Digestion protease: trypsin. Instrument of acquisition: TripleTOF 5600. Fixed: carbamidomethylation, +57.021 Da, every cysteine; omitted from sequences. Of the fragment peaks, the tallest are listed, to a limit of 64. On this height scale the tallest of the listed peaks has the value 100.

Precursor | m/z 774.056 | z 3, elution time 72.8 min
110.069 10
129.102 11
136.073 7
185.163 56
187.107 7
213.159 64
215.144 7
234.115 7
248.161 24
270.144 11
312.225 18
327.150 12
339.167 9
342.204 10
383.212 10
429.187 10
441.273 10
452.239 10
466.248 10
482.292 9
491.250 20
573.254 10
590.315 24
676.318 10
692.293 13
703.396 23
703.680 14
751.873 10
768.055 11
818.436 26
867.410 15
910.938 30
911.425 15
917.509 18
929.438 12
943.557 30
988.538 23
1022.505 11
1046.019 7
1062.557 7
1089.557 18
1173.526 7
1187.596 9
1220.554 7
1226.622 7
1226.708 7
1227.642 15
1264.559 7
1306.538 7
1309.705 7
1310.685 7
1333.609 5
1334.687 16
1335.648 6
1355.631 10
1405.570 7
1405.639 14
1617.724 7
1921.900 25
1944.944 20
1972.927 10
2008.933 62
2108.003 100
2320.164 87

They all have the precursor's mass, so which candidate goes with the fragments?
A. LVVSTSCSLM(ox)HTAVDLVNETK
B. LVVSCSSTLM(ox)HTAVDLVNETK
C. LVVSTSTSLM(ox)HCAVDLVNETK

The answer is A. Counting the matched b and y ions gives 17 for A, 15 for B and 15 for C.

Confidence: high
Marked peaks:
mz,ion
110.07,immonium H
129.10,y1-H2O
185.16,a2
187.11,internal-VS
213.16,b2
248.16,y2
312.23,b3
482.29,b5-H2O
491.25,y4
590.32,y5
703.40,y6
751.87,b14++
768.06,prec-H2O+++
818.44,y7
867.41,y15++
910.94,y16++
917.51,y8
988.54,y9
1089.56,y10
1226.62,y11
1921.90,y17
1944.94,y18-CH4SO
2008.93,y18
2108.00,y19
2320.16,prec